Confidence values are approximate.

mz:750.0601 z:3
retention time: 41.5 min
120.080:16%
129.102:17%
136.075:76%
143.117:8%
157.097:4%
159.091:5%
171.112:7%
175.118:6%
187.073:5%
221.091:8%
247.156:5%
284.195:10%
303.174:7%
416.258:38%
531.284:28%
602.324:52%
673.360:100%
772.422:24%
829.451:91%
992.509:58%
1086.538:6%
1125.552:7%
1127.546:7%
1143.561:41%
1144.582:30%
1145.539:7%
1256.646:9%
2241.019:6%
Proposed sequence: LGILGVDM[Oxidation]EAAGIYGVAADLGAR - 0.99
Modified residues: oxidation on M8
Molecular formula: C98H162N26O32S
Calculated monoisotopic mass: 2247.1569 Da
Bonds covered: 13 of 22
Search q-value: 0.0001
Protein match: Purine nucleoside phosphorylase DeoD-type 2 (deoD2, Q9KNB2)
Species: Vibrio cholerae
Measured neutral mass: 2247.158 Da
Order taken from the database: L1-G2, L4-A11, G21-A22
Peak assignments:
120.080:16% ?
129.102:17% GV-CO internal
136.075:76% Imm-Y
143.117:8% a2
157.097:4% GV internal
159.091:5% ?
171.112:7% b2
175.118:6% y1
187.073:5% ?
221.091:8% YG internal
247.156:5% ?
284.195:10% b3
303.174:7% y3
416.258:38% y4
531.284:28% y5
602.324:52% y6
673.360:100% y7
772.422:24% y8
829.451:91% y9
992.509:58% y10
1086.538:6% b11
1125.552:7% b12-H2O
1127.546:7% ?
1143.561:41% b12
1144.582:30% y12-H2O
1145.539:7% ?
1256.646:9% b13
2241.019:6% ?

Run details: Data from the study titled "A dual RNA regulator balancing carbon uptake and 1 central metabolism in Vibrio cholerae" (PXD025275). The sample is from Vibrio cholerae O1 biovar El Tor str. N16961. Sample conditions: material: cell lysate immunoprecipitate; genotype: wild type with SPA-tagged vcdP over-expression plasmid; treatment: anti-FLAG pull-down; medium: LB; time: mid-log phase. Peptides were produced with trypsin as the protease. Data were collected with HCD fragmentation on Q Exactive Plus.